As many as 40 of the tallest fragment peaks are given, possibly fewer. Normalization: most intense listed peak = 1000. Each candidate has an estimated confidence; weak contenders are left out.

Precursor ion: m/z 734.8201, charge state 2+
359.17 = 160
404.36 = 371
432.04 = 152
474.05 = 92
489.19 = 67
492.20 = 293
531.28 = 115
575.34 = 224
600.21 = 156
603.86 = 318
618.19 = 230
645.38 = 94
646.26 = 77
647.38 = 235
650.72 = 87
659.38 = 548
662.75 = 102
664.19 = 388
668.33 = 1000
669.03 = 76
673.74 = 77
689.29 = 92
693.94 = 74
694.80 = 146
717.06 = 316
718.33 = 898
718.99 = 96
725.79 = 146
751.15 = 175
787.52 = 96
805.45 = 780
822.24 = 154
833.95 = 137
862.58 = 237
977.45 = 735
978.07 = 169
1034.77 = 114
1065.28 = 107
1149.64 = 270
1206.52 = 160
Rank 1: [TMTpro]-VNEASGDGDGED (0.99)
Mods: a TMTpro tag on the N-terminus | Monoisotopic mass: 1467.6286 Da | Mass error: -2.0 ppm | Taxon: Homo sapiens
What each peak is: 718.33 is b4, 805.45 is b5, 977.45 is b7, 664.19 is y7, 404.36 is b1, 492.20 is y5, 1149.64 is b9, 862.58 is b6, 647.38 is b3, 751.15 is y8, 1206.52 is b10, 822.24 is y9, 725.79 is parent-18^2, 1065.28 is y11, 787.52 is b5-18, 474.05 is y5-18

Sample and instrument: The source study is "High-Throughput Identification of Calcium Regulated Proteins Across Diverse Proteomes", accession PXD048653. Source organism: Homo sapiens. Experimental condition: strain: HEK293T; material: cell lysate, soluble fraction after heating; treatment: thermal gradient 42-62 °C (PISA); fraction: 3. Digestion of the proteins employed trypsin. Instrument and fragmentation method: Orbitrap Eclipse, CID. Fragment m/z values are accurate only to about 0.5.